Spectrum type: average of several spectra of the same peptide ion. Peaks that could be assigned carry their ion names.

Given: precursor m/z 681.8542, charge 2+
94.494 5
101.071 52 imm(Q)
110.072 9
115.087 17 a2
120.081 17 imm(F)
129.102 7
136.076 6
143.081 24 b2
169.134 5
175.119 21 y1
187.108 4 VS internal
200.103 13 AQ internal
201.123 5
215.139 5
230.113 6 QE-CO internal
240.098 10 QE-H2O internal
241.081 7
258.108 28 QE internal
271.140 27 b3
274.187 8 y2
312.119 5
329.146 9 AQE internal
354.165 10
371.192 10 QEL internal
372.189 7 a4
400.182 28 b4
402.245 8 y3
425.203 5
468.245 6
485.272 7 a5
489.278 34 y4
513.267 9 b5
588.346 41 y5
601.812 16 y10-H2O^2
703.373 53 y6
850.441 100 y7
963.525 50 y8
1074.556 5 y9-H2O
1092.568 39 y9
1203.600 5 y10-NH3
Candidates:
1. AAQELFDVSQVR [99%]
Molecular formula: C59H95N17O20; Monoisotopic mass: 1361.6939 Da; Cleavages seen: 10 of 11; From protein: NAD(P)H dehydrogenase (quinone) (wrbA, P0A8G6); Residues: 144-155; Order not shown by the fragments: none

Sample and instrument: Sample origin: Escherichia coli. For these spectra the fragmentation method was HCD.